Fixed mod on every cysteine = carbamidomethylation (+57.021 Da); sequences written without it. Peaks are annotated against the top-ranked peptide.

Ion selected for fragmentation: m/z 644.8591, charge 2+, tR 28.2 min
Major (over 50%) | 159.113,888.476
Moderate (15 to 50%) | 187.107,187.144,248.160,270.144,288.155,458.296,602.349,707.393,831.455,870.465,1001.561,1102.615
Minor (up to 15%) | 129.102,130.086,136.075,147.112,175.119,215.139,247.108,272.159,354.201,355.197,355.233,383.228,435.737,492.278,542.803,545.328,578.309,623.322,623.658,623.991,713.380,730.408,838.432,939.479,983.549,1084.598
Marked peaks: 147.112 y1 +K; 248.160 y2 +T; 458.296 y4 +PI; 545.328 y5 +S; 602.349 y6 +G; 730.408 y7 +Q; 831.455 y8 +T; 888.476 y9 +G; 1001.561 y10 +L; 1102.615 y11 +T; 187.107 b2 +SV; 288.155 b3 +T; 129.102 y1-18; 130.086 y1-17; 713.380 y7-17; 870.465 y9-18; 435.737 y9-18^2; 983.549 y10-18; 492.278 y10-18^2; 1084.598 y11-18; 542.803 y11-18^2; 270.144 b3-18; 383.228 b4-18; 159.113 a2; 187.144 internal TL-28; 215.139 internal TL; 272.159 internal TLG; 355.197 internal GSPI
Top candidate: SVTLGTQGSPITK
Reliability: firm
Mods: none; Formula: C55H97N15O20; Calculated mass: 1287.7034 Da; Precursor error: +0.2 ppm; Explained intensity: 84%; Backbone bonds with an ion: 10 of 12; Neutral mass: 1287.704 Da; Order taken from the database: S1-V2, P10-I11

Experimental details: Organism: Homo sapiens. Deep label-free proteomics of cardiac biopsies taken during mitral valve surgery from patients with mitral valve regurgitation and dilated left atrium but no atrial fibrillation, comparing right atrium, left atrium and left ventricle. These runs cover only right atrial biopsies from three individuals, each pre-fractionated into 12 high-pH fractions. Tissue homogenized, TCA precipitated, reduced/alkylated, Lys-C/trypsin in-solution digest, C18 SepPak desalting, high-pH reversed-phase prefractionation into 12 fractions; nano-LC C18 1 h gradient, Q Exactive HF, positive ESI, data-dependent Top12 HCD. Conditions of this sample: material: right atrium biopsy; clinical group: mitral valve regurgitation; fraction: 11. The peptides come from proteins digested with trypsin. Peptide fragmentation: HCD.